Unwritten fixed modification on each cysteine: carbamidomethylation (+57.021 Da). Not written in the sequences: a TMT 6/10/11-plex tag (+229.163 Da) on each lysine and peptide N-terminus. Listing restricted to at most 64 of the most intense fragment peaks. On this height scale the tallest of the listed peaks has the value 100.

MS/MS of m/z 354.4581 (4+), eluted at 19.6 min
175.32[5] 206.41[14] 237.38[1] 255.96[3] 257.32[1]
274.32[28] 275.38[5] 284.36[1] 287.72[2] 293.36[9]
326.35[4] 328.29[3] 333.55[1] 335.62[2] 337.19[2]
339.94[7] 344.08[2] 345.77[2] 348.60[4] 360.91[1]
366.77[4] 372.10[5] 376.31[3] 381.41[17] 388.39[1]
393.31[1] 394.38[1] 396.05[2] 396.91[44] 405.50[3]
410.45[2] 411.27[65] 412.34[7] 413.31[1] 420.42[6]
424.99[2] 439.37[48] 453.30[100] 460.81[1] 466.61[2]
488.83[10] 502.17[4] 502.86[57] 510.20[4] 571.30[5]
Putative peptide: YRENIVHVR
Confidence: confident
Intensity explained: 69% | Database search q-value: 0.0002 | Protein match: Rab GTPase-binding effector protein 1 (Rabep1, O35551) | Residues: 684-692 | Measured neutral mass: 1413.803 Da
Ions assigned: y1+ +R = 175.32, y2+ +V = 274.32, y3+ +H = 411.27, y3++ = 206.41, y4++ +V = 255.96, b4++ = 396.91, b5++ +I = 453.30, b6++ +V = 502.86, b7+++ +H = 381.41, y3+ isotope = 412.34

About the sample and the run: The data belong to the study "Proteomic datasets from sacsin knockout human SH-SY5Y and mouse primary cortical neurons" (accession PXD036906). Sample: Mus musculus. Cleaved with trypsin. MS/MS fragmentation: CID. MS2 resolution: low (0.5 m/z tolerance).